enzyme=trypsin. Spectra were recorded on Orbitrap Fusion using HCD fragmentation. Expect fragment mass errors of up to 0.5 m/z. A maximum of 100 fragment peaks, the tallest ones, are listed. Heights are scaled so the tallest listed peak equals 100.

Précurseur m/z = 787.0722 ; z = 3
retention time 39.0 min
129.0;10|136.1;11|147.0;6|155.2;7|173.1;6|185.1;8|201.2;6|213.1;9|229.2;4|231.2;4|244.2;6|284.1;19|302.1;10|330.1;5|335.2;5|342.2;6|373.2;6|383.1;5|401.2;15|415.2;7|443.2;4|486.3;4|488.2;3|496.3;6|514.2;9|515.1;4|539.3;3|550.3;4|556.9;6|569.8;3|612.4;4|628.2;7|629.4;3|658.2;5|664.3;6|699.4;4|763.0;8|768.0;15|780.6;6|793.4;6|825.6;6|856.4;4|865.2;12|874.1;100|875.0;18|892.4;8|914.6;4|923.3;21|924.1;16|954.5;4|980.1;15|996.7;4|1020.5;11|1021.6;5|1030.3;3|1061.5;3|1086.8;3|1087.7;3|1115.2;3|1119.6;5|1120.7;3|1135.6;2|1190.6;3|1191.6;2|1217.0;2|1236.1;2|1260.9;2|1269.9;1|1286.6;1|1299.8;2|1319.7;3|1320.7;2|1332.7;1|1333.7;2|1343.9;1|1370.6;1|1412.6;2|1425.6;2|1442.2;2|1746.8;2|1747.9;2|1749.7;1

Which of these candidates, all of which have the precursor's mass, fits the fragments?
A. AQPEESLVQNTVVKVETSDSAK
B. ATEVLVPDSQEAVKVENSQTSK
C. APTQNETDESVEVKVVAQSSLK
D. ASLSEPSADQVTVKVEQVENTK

B
Match counts for b and y ions: 1 for A, 20 for B, 3 for C and 2 for D.

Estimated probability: 99%
Ions assigned: y(1) (147.0), b(2)-H2O (155.2), b(2) (173.1), b(3)-H2O (284.1), b(3) (302.1), y(3) (335.2), a(4) (373.2), b(4)-H2O (383.1), b(4) (401.2), a(5) (486.3), b(5)-H2O (496.3), b(5) (514.2), b(5) 13C (515.1), y(5) (550.3), y(6) (664.3), y(14) 2+ (768.0), y(7) (793.4), y(16)-H2O 2+ or y(16)-NH3 2+ (865.2), y(16) 2+ (874.1), y(8) (892.4), y(17)-H2O 2+ (914.6), y(17) 2+ (923.3), y(18) 2+ (980.1), y(9) (1020.5), y(9) 13C (1021.6), y(10) (1119.6), y(10) 13C (1120.7), y(21)-H2O 2+ (1135.6), y(11) (1190.6), y(11) 13C (1191.6), y(12) (1319.7), y(12) 13C (1320.7), y(16) (1746.8), y(16) 13C (1747.9)